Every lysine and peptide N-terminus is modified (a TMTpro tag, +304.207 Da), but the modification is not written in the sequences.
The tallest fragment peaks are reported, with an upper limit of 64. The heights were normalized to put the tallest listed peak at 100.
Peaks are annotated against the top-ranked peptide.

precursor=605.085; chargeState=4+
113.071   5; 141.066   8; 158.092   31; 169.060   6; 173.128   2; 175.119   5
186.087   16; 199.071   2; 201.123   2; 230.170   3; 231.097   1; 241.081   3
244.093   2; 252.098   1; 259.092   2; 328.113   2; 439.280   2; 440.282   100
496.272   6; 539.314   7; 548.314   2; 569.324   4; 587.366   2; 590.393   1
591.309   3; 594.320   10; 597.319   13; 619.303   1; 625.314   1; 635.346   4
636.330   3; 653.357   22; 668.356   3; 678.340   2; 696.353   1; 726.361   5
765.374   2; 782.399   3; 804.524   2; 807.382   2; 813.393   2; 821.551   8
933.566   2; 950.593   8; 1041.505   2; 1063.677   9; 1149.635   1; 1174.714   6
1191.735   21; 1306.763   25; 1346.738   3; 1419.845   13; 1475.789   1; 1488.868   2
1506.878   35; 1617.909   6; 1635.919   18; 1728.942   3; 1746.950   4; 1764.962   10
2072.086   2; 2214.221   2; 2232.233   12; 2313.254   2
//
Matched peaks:
158.092 → y1-NH3
173.128 → internal SL-CO
175.119 → y1
201.123 → internal SL
231.097 → internal ET
241.081 → internal EE-H2O
244.093 → internal DQ
259.092 → internal EE
587.366 → y7-H2O 2+
590.393 → y2-NH3
635.346 → b3-H2O
636.330 → b3-NH3
653.357 → b3
765.374 → b4-NH3
782.399 → b4
804.524 → y4-NH3
821.551 → y4
933.566 → y5-NH3
950.593 → y5
1063.677 → y6
1174.714 → y7-NH3
1191.735 → y7
1306.763 → y8
1419.845 → y9
1488.868 → y10-H2O
1506.878 → y10
1617.909 → y11-H2O
1635.919 → y11
1746.950 → y12-H2O
1764.962 → y12
Shortlist: {"NAYEESLDQLETLKR": "99%"}
PTMs: only the fixed ones; Chemical formula: C93[13C]14H175N23[15N]4O35; Monoisotopic mass: 2416.3095 Da; Bond coverage: 10 of 14; Measured neutral mass: 2416.311 Da; Order not shown by the fragments: N1-Y3, T12-K14

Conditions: Taxon: Mus musculus. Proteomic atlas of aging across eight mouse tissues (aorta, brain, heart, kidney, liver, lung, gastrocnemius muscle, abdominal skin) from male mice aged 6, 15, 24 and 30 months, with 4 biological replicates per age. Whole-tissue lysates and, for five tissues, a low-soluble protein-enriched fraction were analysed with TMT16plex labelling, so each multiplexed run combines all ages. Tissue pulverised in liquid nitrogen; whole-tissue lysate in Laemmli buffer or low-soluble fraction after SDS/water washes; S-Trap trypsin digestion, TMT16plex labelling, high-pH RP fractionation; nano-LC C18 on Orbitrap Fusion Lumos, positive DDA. The sample: strain: C57BL/6J; genotype: wild type; mixed in run: ages 6, 15, 24 and 30 months. Proteolytic enzyme: trypsin. Instrument used: Orbitrap Fusion Lumos.